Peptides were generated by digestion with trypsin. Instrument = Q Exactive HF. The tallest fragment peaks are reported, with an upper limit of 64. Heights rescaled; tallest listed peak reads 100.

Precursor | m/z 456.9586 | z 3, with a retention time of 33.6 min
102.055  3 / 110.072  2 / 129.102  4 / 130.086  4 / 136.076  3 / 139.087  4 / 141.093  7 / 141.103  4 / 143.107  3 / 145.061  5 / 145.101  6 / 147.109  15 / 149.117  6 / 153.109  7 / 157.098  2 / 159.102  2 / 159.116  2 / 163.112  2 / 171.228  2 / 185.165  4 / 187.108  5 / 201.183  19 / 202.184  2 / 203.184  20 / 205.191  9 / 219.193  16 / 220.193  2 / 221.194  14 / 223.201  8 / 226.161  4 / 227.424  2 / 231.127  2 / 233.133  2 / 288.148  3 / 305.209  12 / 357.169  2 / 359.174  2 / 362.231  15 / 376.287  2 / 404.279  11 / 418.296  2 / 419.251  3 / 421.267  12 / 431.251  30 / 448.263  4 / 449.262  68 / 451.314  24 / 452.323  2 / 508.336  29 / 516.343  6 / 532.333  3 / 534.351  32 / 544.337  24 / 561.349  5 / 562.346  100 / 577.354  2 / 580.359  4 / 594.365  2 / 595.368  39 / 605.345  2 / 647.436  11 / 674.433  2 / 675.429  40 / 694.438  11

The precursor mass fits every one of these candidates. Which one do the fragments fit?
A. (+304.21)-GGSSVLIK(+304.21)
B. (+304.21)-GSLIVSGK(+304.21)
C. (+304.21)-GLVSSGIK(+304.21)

The answer is B, (+304.21)-GSLIVSGK(+304.21).

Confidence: high, 99%
Peak annotations:
451.314 → y1
226.161 → y1(2+)
508.336 → y2
595.368 → y3
694.438 → y4
362.231 → b1
449.262 → b2
562.346 → b3
675.429 → b4
577.354 → y3-H2O
431.251 → b2-H2O
544.337 → b3-H2O
421.267 → a2
534.351 → a3
647.436 → a4
145.061 → internal SG
187.108 → internal VS
305.209 → whole tag